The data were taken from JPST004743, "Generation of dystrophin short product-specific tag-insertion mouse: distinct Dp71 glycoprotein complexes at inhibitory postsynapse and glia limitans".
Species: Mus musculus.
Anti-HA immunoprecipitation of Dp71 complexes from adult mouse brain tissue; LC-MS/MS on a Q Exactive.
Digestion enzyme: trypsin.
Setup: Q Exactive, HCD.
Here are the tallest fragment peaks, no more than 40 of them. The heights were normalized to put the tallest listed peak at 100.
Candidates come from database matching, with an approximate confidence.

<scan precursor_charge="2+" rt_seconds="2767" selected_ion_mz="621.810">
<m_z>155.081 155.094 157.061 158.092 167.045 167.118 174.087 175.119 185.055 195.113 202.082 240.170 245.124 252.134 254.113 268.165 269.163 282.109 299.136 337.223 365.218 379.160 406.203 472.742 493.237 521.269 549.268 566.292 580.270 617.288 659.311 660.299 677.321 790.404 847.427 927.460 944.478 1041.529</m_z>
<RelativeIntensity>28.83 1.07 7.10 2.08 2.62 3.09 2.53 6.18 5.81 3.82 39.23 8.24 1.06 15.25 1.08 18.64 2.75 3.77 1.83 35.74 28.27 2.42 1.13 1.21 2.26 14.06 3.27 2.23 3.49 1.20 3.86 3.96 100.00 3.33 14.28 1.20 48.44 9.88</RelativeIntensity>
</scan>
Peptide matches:
1) SNPPGIPSSGSSR (prob. 99%)
PTMs: none
Molecular formula: C50H83N17O20
Intensity explained: 86%
From protein: Zinc finger C2HC domain-containing protein 1A (Zc2hc1a, Q8BJH1)
Residues: 176-188
Taxon: Mus musculus
Residues whose order the peaks leave open: S1-N2, G10-S12
Fragment annotation: 155.081 int PG | 158.092 y(1)-NH3 | 167.118 int PP-CO | 174.087 a(2) | 175.119 y(1) | 185.055 b(2)-NH3 | 195.113 int PP | 202.082 b(2) | 245.124 y(2)-NH3 | 252.134 int PPG | 268.165 int PGI | 282.109 b(3)-NH3 | 299.136 b(3) | 365.218 int PPGI | 379.160 b(4)-NH3 | 406.203 y(4) | 472.742 y(10)²⁺ | 493.237 y(5) | 521.269 y(11)²⁺ | 549.268 b(6)-NH3 | 566.292 b(6) | 580.270 y(6) | 659.311 y(7)-H2O | 660.299 y(7)-NH3 | 677.321 y(7) | 790.404 y(8) | 847.427 y(9) | 927.460 y(10)-NH3 | 944.478 y(10) | 1041.529 y(11)